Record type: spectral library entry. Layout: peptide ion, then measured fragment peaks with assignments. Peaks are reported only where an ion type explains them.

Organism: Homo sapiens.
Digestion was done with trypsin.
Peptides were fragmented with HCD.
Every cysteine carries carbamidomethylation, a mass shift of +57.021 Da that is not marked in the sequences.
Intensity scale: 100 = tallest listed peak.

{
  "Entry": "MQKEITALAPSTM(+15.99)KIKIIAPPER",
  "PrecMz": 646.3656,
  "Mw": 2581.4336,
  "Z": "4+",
  "ions": [[175.119, 28, "y(1)"], [249.638, 11, "y(4)(2+)"], [260.107, 13, "b(2)"], [401.215, 12, "y(3)"], [401.710, 14, "b(7)(2+)"], [481.241, 10, "y(4)-NH3"], [498.267, 100, "y(4)"], [517.244, 13, "b(4)"], [532.977, 17, "y(14)(3+)"], [561.270, 16, "PSTM(+15.99)K internal"], [569.305, 74, "y(5)"], [656.398, 13, "y(11)(2+)"], [674.354, 12, "PSTM(+15.99)KI internal"], [682.389, 60, "y(6)"], [706.919, 11, "y(12)(2+)"], [718.436, 15, "y(13)-CH4SO(2+)"], [750.435, 16, "y(13)(2+)"], [750.937, 16, "y(13)(2+) M+1"], [766.962, 61, "y(14)-CH4SO(2+)"], [784.403, 11, "b(7)-H2O"], [795.473, 38, "y(7)"], [798.961, 98, "y(14)(2+)"], [802.414, 40, "b(7)"], [802.479, 13, "y(15)-CH4SO(2+)"], [802.982, 15, "y(15)-CH4SO(2+) M+1"], [834.480, 21, "y(15)(2+)"], [915.489, 10, "b(8)"], [923.568, 38, "y(8)"], [1036.653, 28, "y(9)"], [1164.745, 10, "y(10)"]]
}
Conf.: secure

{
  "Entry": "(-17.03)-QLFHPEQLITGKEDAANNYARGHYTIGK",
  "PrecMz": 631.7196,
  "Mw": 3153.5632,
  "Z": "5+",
  "ions": [[147.113, 15, "y(1)"], [204.134, 21, "y(2)"], [481.255, 17, "a(4)"], [501.777, 18, "y(9)(2+)"], [509.250, 29, "b(4)"], [583.310, 27, "y(10)(2+)"], [628.315, 16, "p-NH3(5+)"], [640.330, 28, "y(11)(2+)"], [655.657, 15, "y(18)(3+)"], [655.991, 24, "y(18)(3+) M+1"], [689.339, 100, "y(19)(3+)"], [697.352, 29, "y(12)(2+)"], [727.030, 29, "y(20)(3+)"], [732.871, 15, "y(13)(2+)"], [735.344, 35, "b(6)"], [825.900, 20, "y(15)(2+)"], [863.403, 93, "b(7)"], [890.425, 29, "y(16)(2+)"], [976.488, 74, "b(8)"], [1089.574, 22, "b(9)"]]
}
Conf.: secure

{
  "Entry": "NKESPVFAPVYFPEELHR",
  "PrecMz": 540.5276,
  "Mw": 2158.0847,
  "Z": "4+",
  "ions": [[175.119, 53, "y(1)"], [226.117, 9, "b(2)-NH3"], [312.177, 8, "y(2)"], [360.191, 32, "PVY internal"], [390.704, 7, "y(6)(2+)"], [459.222, 28, "b(4)"], [554.304, 24, "y(4)"], [655.340, 39, "b(6)"], [683.350, 15, "y(5)"], [780.400, 100, "y(6)"], [927.467, 40, "y(7)"], [1090.532, 44, "y(8)"]]
}
Conf.: secure

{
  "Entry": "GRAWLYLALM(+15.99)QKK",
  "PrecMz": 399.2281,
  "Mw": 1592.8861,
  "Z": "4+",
  "ions": [[129.102, 8, "y(1)-H2O"], [136.076, 100, "Imm-Y"], [147.113, 8, "y(1)"], [157.134, 22, "LA-CO internal"], [159.092, 7, "Imm-W"], [185.128, 16, "LA internal"], [197.103, 7, "b(2)-NH3"], [214.130, 8, "b(2)"], [249.160, 54, "LY-CO internal"], [277.154, 20, "LY internal"], [285.166, 9, "b(3)"], [332.197, 16, "y(5)(2+)"], [335.716, 10, "y(6)-CH4SO(2+)"], [367.715, 43, "y(6)(2+)"], [392.258, 12, "y(7)-CH4SO(2+)"], [424.257, 49, "y(7)(2+)"], [443.251, 20, "a(4)"], [471.246, 61, "b(4)"], [473.789, 9, "y(8)-CH4SO(2+)"], [486.303, 11, "y(4)-CH4SO"], [505.789, 22, "y(8)(2+)"], [550.302, 20, "y(4)"], [556.336, 29, "a(5)"], [584.330, 64, "b(5)"], [599.390, 13, "y(5)-CH4SO"], [663.386, 25, "y(5)"], [670.424, 25, "y(6)-CH4SO"], [734.422, 47, "y(6)"], [747.393, 12, "b(6)"]]
}
Conf.: secure